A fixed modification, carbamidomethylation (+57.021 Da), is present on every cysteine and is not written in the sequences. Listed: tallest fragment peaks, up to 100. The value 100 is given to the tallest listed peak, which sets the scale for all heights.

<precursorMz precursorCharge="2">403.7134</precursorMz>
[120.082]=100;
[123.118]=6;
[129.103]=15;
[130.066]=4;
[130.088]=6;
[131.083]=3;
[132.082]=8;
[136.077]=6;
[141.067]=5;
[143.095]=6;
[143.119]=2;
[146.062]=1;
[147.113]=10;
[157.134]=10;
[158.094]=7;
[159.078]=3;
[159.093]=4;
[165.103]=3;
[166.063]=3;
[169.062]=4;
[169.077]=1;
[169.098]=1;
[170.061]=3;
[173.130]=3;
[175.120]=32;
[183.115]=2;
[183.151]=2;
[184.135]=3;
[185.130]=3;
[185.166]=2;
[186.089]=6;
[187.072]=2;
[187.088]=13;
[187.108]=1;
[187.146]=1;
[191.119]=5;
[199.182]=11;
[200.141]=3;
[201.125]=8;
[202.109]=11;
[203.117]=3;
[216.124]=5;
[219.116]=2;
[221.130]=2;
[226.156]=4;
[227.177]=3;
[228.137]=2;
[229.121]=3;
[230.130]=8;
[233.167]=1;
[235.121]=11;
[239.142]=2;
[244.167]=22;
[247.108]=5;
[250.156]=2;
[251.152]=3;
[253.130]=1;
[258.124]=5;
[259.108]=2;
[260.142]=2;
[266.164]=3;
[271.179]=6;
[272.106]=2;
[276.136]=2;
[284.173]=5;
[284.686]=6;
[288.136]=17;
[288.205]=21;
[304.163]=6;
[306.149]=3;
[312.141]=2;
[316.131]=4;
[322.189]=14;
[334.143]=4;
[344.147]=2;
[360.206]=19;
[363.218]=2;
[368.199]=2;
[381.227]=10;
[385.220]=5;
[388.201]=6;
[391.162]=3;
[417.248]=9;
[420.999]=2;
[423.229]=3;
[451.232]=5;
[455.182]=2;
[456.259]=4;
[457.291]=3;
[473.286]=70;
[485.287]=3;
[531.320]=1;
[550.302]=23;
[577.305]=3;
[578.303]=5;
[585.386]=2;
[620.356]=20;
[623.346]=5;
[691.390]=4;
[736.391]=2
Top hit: DAFNALR
Conf.: 95%
Modifications: none; Formula: C35H55N11O11; Monoisotopic mass: 805.4083 Da; Error: +4.9 ppm; Backbone bonds with an ion: 5 of 6
Annotation: 120.082 = imm. F; 473.286 = y4; 175.120 = y1; 288.205 = y2; 620.356 = y5; 158.094 = y1-NH3; 271.179 = y2-NH3; 456.259 = y4-NH3; 316.131 = b3-H2O; 169.062 = b2-H2O; 691.390 = y6; 334.143 = b3; 159.078 = a2; 306.149 = a3; 187.072 = b2

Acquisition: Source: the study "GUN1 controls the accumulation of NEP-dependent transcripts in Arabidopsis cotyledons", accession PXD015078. Sample: Arabidopsis thaliana. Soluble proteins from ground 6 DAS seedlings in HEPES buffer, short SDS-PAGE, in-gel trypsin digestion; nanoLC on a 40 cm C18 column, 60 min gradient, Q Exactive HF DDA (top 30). Experimental condition: strain: Col-0; genotype: wild type; material: seedlings (cotyledons); treatment: lincomycin; time: 6 days after sowing; extract: soluble protein fraction. Enzyme used for proteolysis: trypsin.